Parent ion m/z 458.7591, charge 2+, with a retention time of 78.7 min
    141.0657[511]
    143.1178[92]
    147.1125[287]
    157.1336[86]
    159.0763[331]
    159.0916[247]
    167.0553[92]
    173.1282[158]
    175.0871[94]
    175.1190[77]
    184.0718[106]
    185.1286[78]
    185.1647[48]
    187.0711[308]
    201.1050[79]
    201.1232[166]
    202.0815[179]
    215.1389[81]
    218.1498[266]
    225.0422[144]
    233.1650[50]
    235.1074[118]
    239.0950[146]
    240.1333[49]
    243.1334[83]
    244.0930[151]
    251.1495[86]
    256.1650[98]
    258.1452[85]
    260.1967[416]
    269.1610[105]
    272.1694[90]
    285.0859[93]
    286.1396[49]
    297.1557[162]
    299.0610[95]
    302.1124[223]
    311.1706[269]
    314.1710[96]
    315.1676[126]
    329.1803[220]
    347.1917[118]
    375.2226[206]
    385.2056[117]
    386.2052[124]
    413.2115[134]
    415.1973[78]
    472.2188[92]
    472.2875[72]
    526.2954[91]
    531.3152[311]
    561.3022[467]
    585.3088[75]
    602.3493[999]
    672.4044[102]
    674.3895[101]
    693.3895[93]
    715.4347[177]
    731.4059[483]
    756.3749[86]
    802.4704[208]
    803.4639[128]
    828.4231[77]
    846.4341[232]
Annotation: y1 (147.1125), y2 (218.1498), y3 (347.1917), y5 (531.3152), y6 (602.3493), y7 (715.4347), y8 (802.4704), b2 (202.0815), b3 (315.1676), b4 (386.2052), y2-NH3 (201.1232), y3-H2O (329.1803), b2-H2O (184.0718), b3-H2O (297.1557), int(IAA) (256.1650), int(ALE) (314.1710), int(AALE) (385.2056)
Candidate: [Carbamyl]-ASIAALEAK
Conf.: 90%
Error: +1.2 ppm
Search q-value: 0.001
Source protein: Myosin-9 (Myh9, Q62812)
Position in protein: 1808-1816
Species: Rattus norvegicus
Neutral mass: 915.504 Da

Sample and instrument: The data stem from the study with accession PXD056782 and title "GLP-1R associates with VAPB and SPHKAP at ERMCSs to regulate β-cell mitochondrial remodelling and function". Species: Rattus norvegicus. The sample: material: beta cell line (insulinoma cells); extract: anti-FLAG co-immunoprecipitate, on-bead tryptic digest. The proteins underwent trypsin digestion. Mass spectrometer Q Exactive, fragmentation HCD.